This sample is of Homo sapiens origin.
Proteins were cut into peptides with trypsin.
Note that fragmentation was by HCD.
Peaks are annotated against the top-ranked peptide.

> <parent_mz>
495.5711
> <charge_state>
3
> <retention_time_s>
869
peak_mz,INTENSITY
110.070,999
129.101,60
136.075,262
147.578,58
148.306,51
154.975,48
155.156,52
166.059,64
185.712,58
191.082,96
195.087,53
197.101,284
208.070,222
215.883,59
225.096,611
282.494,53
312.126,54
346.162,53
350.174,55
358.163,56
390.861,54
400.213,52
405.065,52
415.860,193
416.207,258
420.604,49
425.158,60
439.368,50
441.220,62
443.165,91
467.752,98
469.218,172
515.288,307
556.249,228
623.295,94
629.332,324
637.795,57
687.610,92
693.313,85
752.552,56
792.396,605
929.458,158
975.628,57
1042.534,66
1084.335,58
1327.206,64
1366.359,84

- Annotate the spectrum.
  515.288 is y4; 629.332 is y5; 792.396 is y6; 929.458 is y7; 1042.534 is y8; 225.096 is b2; 312.126 is b3; 443.165 is b4; 556.249 is b5; 693.313 is b6; 129.101 is y1-18; 425.158 is b4-18; 197.101 is a2; 469.218 is int(HSMI); 110.070 is H immonium; 136.075 is Y immonium

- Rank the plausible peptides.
  SHSMIHYNPRDK (confidence 99%)

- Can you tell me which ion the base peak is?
  m/z: 110.070 | Ion: H immonium | Description: the immonium ion of histidine

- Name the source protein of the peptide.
  Olfactomedin-like protein 1 (OLFML1, Q6UWY5), residues 367 to 378.

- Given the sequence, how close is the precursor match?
  We calculate m/z 495.5736, so the error is -5.1 ppm.

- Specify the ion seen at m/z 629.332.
  The ion y5 accounts for m/z 629.332: the last 5 residues (NPRDK), charge 1+.